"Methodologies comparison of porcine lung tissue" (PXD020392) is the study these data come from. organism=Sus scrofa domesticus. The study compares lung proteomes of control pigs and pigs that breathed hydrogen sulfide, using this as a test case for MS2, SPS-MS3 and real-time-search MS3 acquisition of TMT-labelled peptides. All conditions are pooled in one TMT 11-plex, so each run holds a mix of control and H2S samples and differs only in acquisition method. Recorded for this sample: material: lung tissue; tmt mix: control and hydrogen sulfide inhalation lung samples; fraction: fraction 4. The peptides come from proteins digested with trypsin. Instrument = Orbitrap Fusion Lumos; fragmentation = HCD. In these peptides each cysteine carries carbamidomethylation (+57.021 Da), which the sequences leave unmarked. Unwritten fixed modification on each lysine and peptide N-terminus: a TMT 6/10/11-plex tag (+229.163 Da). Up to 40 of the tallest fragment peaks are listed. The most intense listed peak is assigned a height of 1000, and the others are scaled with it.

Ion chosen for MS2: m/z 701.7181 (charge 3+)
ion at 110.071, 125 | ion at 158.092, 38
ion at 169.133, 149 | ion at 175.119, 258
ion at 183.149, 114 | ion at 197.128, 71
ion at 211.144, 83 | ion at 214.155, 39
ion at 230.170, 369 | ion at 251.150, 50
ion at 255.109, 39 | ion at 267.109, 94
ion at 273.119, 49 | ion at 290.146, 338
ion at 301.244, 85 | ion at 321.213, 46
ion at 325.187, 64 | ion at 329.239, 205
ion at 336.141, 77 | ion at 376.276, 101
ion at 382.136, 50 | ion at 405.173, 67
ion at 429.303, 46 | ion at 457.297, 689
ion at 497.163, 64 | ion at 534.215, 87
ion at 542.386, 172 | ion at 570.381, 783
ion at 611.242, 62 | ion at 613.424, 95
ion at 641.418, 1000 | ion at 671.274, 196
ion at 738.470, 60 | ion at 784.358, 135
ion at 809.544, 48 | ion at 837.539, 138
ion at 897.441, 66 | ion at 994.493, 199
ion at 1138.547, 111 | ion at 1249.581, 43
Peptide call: VQLAPVQGSPLIHEDDR [almost certain]
Theoretical neutral mass: 2102.1323 Da
Error: +0.1 ppm
Backbone bonds with an ion: 15 of 16
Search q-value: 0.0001
Residues whose order the peaks leave open: G8-S9
Peak annotations: 110.071 (immonium H) | 158.092 (y1-NH3) | 169.133 (internal PV-CO) | 175.119 (y1) | 183.149 (internal PL-CO) | 197.128 (internal PV) | 211.144 (internal PL) | 230.170 (cleaved tag) | 251.150 (internal IH) | 267.109 (internal HE) | 273.119 (y2-NH3) | 290.146 (y2) | 301.244 (a1) | 325.187 (internal PVQ) | 329.239 (b1) | 336.141 (y5++) | 382.136 (internal HED) | 405.173 (y3) | 429.303 (a2) | 457.297 (b2) | 497.163 (internal HEDD) | 534.215 (y4) | 542.386 (a3) | 570.381 (b3) | 613.424 (a4) | 641.418 (b4) | 671.274 (y5) | 738.470 (b5) | 784.358 (y6) | 809.544 (a6) | 837.539 (b6) | 897.441 (y7) | 994.493 (y8) | 1138.547 (y10) | 1249.581 (y11-NH3)